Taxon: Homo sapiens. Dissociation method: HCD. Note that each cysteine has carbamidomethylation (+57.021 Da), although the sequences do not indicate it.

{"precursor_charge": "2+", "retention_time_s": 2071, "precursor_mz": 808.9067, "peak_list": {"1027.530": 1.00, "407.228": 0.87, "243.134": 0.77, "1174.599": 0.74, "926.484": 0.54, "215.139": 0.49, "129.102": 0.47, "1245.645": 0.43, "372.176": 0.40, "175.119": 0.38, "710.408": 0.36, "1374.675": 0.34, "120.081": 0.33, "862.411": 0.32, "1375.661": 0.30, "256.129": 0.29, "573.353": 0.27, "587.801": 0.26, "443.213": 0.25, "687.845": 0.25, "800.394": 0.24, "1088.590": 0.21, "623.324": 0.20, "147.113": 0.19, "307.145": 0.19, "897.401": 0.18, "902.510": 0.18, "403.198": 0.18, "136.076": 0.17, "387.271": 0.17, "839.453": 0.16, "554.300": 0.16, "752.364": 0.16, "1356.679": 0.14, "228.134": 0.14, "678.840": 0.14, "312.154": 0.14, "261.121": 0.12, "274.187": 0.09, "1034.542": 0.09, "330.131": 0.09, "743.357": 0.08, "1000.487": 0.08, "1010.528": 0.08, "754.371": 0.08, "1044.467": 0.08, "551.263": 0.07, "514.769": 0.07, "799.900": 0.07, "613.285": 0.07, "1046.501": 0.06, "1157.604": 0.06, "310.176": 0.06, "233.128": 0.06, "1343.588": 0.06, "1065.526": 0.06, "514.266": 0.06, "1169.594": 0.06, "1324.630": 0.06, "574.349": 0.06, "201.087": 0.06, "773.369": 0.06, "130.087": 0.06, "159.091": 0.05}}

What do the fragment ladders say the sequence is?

Precursor (2+) at m/z 808.9067: neutral mass 1615.799 Da.

Reading the y ions from the C-terminus, with water plus a proton (19.018) as the start:
y1 175.119: +156.101 = R
y2 274.187: +99.068 = V
y3 387.271: +113.084 = L/I
y4 573.353: +186.082 = W
y5 710.408: +137.055 = H
y6 839.453: +129.045 = E
y7 926.484: +87.031 = S
y8 1027.530: +101.046 = T
y9 1174.599: +147.069 = F
y10 1245.645: +71.046 = A
y11 1374.675: +129.030 = E
The last y ion falls 242.13 short of MH+, which corresponds to a mass that would fit E + L/I, or K + N

The b series is read from the N-terminus and starts from a proton (1.007):
b2 243.134: +242.127 = a mass that would fit E + L/I, or K + N
b3 372.176: +129.042 = E
b4 443.213: +71.037 = A
b ion 1044.467: +601.254 = an unread stretch

Result: {242.127}EAFTSEHWLVR, incomplete where a mass is shown. Leu and Ile weigh the same, so both are written L.

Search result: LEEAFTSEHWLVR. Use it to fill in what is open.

LE accounts for the 242.127 gap (calc. 242.127).
Whole peptide: calculated 1615.799 Da, measured 1615.799.

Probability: 0.99
Ion assignments:
| m/z | ion |
|---|---|
| 120.08 | imm. F |
| 159.09 | imm. W |
| 175.12 | y1 |
| 201.09 | internal EA |
| 215.14 | a2 |
| 243.13 | b2 |
| 274.19 | y2 |
| 330.13 | internal EEA |
| 372.18 | b3 |
| 387.27 | y3 |
| 443.21 | b4 |
| 514.27 | y8++ |
| 514.77 | y8++ 13C |
| 573.35 | y4 |
| 587.80 | y9++ |
| 623.32 | y10++ |
| 678.84 | y11-H2O++ |
| 687.85 | y11++ |
| 710.41 | y5 |
| 743.36 | y12-H2O++ |
| 752.36 | y12++ |
| 799.90 | p-H2O++ |
| 800.39 | p-NH3++ |
| 839.45 | y6 |
| 926.48 | y7 |
| 1027.53 | y8 |
| 1044.47 | b9 |
| 1174.60 | y9 |
| 1245.65 | y10 |
| 1356.68 | y11-H2O |
| 1374.68 | y11 |